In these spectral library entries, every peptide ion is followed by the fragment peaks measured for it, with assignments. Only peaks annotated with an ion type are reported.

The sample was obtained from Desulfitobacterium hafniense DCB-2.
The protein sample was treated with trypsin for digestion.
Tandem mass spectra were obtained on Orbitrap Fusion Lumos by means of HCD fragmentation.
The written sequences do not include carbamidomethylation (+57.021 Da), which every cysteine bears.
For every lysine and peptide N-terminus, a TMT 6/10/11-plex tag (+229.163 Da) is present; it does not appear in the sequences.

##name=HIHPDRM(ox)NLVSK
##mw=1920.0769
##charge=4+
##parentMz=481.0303
mz  height  ion
110.072  100  immonium H
112.088  3  immonium R-17
223.156  5  y2-18^2
230.171  71  intact tag
309.192  13  b3^2
339.236  20  a1
367.232  100  b1
369.190  5  internal-PDR
376.278  27  y1
452.322  14  a2
463.311  96  y2
562.380  25  y3
589.381  7  a3
617.376  18  b3
620.868  79  y9-64^2
623.823  6  b8^2
624.325  6  b8^2 isotope
630.270  5  internal-PDRM(ox)N
652.868  10  y9^2
653.368  12  y9^2 isotope
675.465  5  y4
789.507  6  y5
872.543  4  y6-64
Conf.: 99%

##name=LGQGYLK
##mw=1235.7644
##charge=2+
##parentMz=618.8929
mz  height  ion
136.077  3  immonium Y
230.172  100  intact tag
243.110  3  internal-GQG
315.262  15  a1
343.257  17  b1
376.278  24  y1
400.278  12  b2
489.364  12  y2
500.343  10  a3
528.338  10  b3
585.360  12  b4
610.379  2  parent-17^2
652.428  4  y3
709.449  13  y4
720.428  15  a5
748.423  16  b5
820.478  2  y5-17
833.512  4  a6
837.507  4  y5
861.508  9  b6
894.529  21  y6
Conf.: 99%

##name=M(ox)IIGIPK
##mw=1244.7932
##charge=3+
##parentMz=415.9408
mz  height  ion
230.172  31  intact tag
237.170  29  y2^2
359.252  1  y1-17
376.278  68  y1
377.208  47  b1
426.294  21  b2-64
455.321  1  y2-18
462.298  13  a2
473.332  100  y2
490.293  38  b2
539.379  17  b3-64
568.406  2  y3-18
575.383  3  a3
596.401  47  b4-64
603.378  15  b3
643.438  2  y4
660.400  34  b4
709.486  2  b5-64
Conf.: 99%